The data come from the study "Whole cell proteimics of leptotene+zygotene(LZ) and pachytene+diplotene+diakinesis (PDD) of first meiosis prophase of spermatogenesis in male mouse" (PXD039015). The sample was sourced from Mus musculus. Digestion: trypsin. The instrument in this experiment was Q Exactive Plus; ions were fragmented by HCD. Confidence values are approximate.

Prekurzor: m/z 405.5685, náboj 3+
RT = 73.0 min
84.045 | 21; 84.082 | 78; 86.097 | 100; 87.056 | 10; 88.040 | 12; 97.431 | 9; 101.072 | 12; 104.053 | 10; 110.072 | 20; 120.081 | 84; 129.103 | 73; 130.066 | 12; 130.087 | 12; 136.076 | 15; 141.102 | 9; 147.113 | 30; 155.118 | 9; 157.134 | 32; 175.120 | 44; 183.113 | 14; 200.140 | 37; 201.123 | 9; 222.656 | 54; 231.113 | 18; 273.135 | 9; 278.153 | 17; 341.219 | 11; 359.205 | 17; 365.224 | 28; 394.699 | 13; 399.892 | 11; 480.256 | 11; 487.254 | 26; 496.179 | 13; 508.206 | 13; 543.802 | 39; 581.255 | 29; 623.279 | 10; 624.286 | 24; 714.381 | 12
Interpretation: KLEDLGDLRR [very strong]
Formula: C51H91N17O17; Theoretical neutral mass: 1213.6779 Da; Error: +4.8 ppm; Bonds covered: 5 of 9; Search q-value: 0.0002; Protein match: Protein Hook homolog 3 (Hook3, Q8BUK6); Position in protein: 326-335; Species: Mus musculus; Measured neutral mass: 1213.684 Da
Ions assigned: immonium L/I (86.097) | immonium K-NH3 (84.082) | y3++ (222.656) | y1+ (175.120) | y9++ (543.802) | y6++ (365.224) | y8++ (487.254) | immonium E-H2O (84.045) | immonium D (88.040) | prec-NH3+++ (399.892)